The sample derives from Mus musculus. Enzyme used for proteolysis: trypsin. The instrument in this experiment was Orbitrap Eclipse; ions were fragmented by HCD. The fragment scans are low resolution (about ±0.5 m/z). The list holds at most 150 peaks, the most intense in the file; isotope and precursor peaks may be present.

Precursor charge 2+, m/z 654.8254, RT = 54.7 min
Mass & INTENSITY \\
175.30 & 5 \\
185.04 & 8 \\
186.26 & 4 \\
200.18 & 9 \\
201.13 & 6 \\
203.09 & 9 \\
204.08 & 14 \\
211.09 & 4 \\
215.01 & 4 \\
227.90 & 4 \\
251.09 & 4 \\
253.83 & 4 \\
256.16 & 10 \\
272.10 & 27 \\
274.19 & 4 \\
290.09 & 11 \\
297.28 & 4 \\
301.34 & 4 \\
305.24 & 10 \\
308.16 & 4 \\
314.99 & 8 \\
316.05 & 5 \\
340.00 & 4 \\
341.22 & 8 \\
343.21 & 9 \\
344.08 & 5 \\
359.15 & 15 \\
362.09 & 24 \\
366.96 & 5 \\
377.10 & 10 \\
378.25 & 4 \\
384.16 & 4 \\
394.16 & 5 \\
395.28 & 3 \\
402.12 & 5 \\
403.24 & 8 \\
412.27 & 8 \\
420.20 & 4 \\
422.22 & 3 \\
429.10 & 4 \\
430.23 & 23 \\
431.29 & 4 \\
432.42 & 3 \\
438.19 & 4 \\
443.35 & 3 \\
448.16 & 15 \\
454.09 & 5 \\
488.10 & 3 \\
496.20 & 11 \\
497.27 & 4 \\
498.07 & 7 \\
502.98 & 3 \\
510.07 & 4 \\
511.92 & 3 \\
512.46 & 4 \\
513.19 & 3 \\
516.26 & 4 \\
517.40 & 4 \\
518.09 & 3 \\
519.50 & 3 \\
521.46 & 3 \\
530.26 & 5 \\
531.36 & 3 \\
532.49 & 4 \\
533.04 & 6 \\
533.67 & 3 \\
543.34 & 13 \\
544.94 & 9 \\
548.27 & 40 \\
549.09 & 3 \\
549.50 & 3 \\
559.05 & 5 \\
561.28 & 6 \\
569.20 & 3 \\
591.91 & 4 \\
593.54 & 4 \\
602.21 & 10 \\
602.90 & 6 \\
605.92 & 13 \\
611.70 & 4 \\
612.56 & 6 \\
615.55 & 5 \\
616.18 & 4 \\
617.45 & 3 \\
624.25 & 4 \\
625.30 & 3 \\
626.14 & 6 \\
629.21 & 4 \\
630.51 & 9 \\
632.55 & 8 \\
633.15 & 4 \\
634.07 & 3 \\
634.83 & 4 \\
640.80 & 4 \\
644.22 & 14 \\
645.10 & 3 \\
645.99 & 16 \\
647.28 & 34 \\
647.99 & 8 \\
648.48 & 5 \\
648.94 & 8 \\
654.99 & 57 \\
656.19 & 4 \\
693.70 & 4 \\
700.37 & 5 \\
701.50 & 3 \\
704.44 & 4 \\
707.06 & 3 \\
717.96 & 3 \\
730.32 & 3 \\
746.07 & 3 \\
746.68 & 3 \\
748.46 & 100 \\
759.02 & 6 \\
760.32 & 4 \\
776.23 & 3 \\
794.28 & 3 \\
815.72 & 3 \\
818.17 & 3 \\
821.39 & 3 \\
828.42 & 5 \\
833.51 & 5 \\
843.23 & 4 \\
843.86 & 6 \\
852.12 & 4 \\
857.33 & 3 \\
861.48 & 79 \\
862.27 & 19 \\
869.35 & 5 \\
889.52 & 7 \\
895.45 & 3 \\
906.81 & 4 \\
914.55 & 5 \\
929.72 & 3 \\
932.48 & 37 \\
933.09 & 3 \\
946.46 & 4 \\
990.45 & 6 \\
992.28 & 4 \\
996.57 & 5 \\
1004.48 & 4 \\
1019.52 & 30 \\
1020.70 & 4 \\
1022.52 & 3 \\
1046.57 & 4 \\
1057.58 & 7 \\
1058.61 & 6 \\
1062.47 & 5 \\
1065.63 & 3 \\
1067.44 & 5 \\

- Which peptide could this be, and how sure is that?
  SSDSALTVWGTGK [almost certain]

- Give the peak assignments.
  204.08 is y2, 272.10 is b3-H2O, 290.09 is b3, 305.24 is y3, 359.15 is b4-H2O, 362.09 is y4, 377.10 is b4, 420.20 is a5, 430.23 is b5-H2O, 448.16 is b5, 530.26 is y5-H2O, 548.27 is y5, 549.09 is y5 M+1, 561.28 is b6, 644.22 is b7-H2O, 645.10 is b7-H2O M+1, 645.99 is precursor-H2O^2+, 647.28 is y6, 748.46 is y7, 861.48 is y8, 932.48 is y9, 1004.48 is b10, 1019.52 is y10, 1020.70 is y10 M+1

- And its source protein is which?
  GDP-L-fucose synthase (Gfus, P23591), residues 200 to 212.